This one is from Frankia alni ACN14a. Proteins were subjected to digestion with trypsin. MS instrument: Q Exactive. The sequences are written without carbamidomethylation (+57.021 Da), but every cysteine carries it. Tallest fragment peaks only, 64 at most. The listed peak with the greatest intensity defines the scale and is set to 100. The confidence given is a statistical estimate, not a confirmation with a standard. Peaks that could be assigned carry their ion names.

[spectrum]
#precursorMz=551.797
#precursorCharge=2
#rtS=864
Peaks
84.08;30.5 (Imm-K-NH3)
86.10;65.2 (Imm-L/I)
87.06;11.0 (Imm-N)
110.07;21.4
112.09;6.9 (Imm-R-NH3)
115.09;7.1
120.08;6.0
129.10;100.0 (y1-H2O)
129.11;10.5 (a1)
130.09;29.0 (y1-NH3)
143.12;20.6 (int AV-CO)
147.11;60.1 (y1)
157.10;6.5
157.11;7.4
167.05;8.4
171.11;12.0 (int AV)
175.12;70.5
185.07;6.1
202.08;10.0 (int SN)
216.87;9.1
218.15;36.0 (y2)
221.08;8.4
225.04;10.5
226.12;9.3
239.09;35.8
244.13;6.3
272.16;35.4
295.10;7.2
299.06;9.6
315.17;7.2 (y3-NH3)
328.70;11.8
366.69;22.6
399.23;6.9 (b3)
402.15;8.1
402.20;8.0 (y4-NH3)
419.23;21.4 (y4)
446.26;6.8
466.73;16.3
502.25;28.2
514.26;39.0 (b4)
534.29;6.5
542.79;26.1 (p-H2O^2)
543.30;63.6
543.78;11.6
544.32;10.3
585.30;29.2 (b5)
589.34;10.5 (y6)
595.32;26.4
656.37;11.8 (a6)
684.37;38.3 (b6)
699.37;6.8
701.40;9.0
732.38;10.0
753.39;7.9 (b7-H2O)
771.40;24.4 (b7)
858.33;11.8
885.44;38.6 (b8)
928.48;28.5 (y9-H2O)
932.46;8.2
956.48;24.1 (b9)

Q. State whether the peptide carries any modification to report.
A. No, none.

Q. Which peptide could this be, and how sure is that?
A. RIEDAVSNAK
Certainty: confident, 99%

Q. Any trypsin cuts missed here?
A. Cleavage did not occur after R1; the total is 1.

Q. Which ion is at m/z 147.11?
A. mz=147.11; ion=y1; description=the last residue (K), charge 1+

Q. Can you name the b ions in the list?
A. b3, b4, b5, b6, b7, b8 and b9.

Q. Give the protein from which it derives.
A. Chaperonin GroEL 4 (groEL4, Q0RB64), residues 393 to 402 (other genes whose proteins hold it: 2).